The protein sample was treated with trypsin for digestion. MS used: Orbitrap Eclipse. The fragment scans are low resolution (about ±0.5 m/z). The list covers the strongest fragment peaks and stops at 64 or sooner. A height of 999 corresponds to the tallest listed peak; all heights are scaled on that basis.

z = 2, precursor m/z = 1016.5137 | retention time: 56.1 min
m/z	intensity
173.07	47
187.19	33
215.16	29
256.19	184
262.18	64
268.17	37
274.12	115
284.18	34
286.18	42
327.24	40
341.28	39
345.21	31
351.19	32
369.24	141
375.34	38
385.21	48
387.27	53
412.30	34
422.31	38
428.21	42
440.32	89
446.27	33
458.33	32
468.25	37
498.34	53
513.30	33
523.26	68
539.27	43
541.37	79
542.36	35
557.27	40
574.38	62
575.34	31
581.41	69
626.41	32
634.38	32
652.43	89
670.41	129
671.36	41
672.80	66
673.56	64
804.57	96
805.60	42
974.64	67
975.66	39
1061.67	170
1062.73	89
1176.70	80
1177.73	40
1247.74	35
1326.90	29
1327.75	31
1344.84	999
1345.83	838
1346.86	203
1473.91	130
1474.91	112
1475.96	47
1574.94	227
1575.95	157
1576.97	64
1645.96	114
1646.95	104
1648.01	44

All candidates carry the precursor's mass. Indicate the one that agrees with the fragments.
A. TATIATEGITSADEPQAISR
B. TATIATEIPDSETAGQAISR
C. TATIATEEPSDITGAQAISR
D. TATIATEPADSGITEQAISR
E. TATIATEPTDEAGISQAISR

Select D (TATIATEPADSGITEQAISR). b and y ions that find a matching peak: 14 for A, 13 for B, 13 for C, 18 for D and 14 for E.

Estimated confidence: 99%
Assigned peaks:
* 262.18 = y2
* 375.34 = y3
* 446.27 = y4
* 574.38 = y5
* 804.57 = y7
* 974.64 = y9
* 1061.67 = y10
* 1176.70 = y11
* 1247.74 = y12
* 1344.84 = y13
* 1473.91 = y14
* 1574.94 = y15
* 1645.96 = y16
* 274.12 = b3
* 387.27 = b4
* 458.33 = b5
* 1326.90 = y13-H2O
* 1327.75 = y13-NH3
* 256.19 = b3-H2O
* 369.24 = b4-H2O
* 440.32 = b5-H2O
* 541.37 = b6-H2O
* 670.41 = b7-H2O
* 542.36 = b6-H2O isotope
* 575.34 = y5 isotope
* 671.36 = b7-H2O isotope
* 805.60 = y7 isotope
* 975.66 = y9 isotope
* 1062.73 = y10 isotope
* 1177.73 = y11 isotope
* 1345.83 = y13 isotope
* 1474.91 = y14 isotope
* 1575.95 = y15 isotope
* 1646.95 = y16 isotope